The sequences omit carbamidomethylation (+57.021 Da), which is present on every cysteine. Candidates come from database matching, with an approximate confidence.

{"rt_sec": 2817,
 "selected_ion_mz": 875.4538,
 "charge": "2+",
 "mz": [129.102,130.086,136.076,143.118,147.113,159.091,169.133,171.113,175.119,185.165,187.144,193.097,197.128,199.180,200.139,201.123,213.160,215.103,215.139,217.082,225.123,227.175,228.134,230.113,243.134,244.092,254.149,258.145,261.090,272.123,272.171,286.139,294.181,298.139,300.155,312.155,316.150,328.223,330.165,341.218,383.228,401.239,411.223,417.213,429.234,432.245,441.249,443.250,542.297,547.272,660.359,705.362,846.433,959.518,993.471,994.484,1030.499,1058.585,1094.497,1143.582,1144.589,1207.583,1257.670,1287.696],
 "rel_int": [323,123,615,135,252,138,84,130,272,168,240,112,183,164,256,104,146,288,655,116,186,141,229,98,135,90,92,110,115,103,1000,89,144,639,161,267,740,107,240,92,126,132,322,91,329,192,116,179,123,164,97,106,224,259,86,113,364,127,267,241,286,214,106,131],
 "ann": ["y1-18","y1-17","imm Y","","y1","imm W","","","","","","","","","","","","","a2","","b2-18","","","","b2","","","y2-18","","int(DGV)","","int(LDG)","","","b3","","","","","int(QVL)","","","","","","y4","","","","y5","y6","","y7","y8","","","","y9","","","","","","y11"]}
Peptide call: ELGYTQVLWLDGVEK - 0.99
Modified residues: none
Molecular formula: C81H124N18O25
Error: -3.1 ppm
Bonds covered: 10 of 14
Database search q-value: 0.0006
Taxon: Acetivibrio thermocellus
Neutral mass: 1748.893 Da

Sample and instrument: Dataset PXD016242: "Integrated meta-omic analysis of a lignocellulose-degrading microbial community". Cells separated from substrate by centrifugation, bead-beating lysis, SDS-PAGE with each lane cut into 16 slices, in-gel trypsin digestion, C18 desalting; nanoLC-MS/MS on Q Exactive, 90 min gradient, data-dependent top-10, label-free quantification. Conditions of this sample: organism: SEM1b microbial consortium (Ruminiclostridium thermocellum, Coprothermobacter proteolyticus, Methanothermobacter thermautotrophicus and others); material: cells from culture; medium: spruce cellulose medium; time: 13 h. Protease: trypsin. Fragment spectra were generated by HCD and measured on Q Exactive.